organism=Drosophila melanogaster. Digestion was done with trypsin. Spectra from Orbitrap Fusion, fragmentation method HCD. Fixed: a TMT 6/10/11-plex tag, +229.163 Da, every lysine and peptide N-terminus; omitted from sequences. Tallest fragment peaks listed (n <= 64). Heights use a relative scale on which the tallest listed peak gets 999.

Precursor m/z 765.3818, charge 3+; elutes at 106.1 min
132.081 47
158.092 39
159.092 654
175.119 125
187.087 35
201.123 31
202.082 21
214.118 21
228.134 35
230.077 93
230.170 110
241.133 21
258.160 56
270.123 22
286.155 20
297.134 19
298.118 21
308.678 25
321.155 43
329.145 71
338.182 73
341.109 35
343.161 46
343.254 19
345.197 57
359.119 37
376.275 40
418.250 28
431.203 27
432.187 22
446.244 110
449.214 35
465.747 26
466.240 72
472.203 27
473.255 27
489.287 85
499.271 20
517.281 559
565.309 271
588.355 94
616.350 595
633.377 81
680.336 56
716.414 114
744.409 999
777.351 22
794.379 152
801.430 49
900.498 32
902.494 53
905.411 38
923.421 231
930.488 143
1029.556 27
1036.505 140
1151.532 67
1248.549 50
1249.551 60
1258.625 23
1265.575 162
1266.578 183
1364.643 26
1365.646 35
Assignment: DTAVQWVNDIENDVQYR - 99%
Mods: only the fixed ones
Molecular formula: C97[13C]4H153N26[15N]O34
Calculated mass: 2293.1178 Da
Matched intensity: 92%
Organism: Drosophila melanogaster
Observed mass: 2293.124 Da
Stretches of unproven order: none
Peaks accounted for:
132.081 47 ?
158.092 39 y1-NH3
159.092 654 imm(W)
175.119 125 y1
187.087 35 ?
201.123 31 ?
202.082 21 int. ND-CO
214.118 21 int. VN
228.134 35 int. VQ
230.077 93 int. ND
230.170 110 whole tag
241.133 21 ?
258.160 56 int. WV-CO
270.123 22 ?
286.155 20 int. WV
297.134 19 ?
298.118 21 ?
308.678 25 ?
321.155 43 y2-NH3
329.145 71 int. VND
338.182 73 y2
341.109 35 int. END-H2O
343.161 46 int. NDI
343.254 19 ?
345.197 57 b1
359.119 37 int. END
376.275 40 ?
418.250 28 a2
431.203 27 ?
432.187 22 ?
446.244 110 b2
449.214 35 y3-NH3
465.747 26 ?
466.240 72 y3
472.203 27 int. NDIE
473.255 27 ?
489.287 85 a3
499.271 20 b3-H2O
517.281 559 b3
565.309 271 y4
588.355 94 a4
616.350 595 b4
633.377 81 ?
680.336 56 y5
716.414 114 a5
744.409 999 b5
777.351 22 y6-NH3
794.379 152 y6
801.430 49 ?
900.498 32 ?
902.494 53 a6
905.411 38 y7-H2O
923.421 231 y7
930.488 143 b6
1029.556 27 b7
1036.505 140 y8
1151.532 67 y9
1248.549 50 y10-NH3
1249.551 60 y10-NH3 isotope
1258.625 23 b9
1265.575 162 y10
1266.578 183 y10 isotope
1364.643 26 y11
1365.646 35 y11 isotope